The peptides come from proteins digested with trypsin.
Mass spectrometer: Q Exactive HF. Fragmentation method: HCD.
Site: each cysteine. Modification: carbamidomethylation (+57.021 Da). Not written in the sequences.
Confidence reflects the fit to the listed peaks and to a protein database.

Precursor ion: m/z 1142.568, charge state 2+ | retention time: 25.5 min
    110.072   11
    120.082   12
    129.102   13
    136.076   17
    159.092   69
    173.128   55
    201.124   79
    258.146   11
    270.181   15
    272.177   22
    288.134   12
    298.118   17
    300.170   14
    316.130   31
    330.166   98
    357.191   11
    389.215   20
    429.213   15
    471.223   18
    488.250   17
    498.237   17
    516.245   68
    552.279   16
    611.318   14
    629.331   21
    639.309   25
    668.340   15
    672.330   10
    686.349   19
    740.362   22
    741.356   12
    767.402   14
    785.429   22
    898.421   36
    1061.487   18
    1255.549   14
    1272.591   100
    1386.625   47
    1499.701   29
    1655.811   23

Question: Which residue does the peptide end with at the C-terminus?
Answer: K (lysine).

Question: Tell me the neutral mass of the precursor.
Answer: It comes to 2283.121 Da, via (m/z − 1.00728) × 2.

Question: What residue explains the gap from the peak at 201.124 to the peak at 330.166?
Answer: The observed gap, 129.042, agrees with the residue mass of glutamate (E), 129.043.

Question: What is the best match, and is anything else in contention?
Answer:
1. SLEWIGVINPNYGTTSYNQK [99%]

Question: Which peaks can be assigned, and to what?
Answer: y1-H2O 129.10 | imm Y 136.08 | imm W 159.09 | a2 173.13 | b2 201.12 | y2-NH3 258.15 | internal-IGV 270.18 | internal-WI-CO 272.18 | internal-EW-CO 288.13 | internal-EW-H2O 298.12 | internal-WI 300.17 | internal-EW 316.13 | b3 330.17 | internal-WIG 357.19 | y3 389.22 | internal-LEW 429.21 | a4 488.25 | b4-H2O 498.24 | b4 516.25 | y4 552.28 | b5-H2O 611.32 | b5 629.33 | y5 639.31 | b6-H2O 668.34 | b6 686.35 | y6 740.36 | y13-H2O²⁺ 741.36 | b7-H2O 767.40 | b7 785.43 | y8 898.42 | y9 1061.49 | y11-NH3 1255.55 | y11 1272.59 | y12 1386.63 | y13 1499.70 | y15 1655.81

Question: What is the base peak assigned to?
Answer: Identity of m/z 1272.591: y11 - the last 11 residues (PNYGTTSYNQK), charge 1+.

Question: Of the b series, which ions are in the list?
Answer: b2, b3, b4, b5, b6 and b7.

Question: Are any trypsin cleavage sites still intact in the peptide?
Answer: None.

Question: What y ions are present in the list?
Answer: y3, y4, y5, y6, y8, y9, y11, y12, y13 and y15.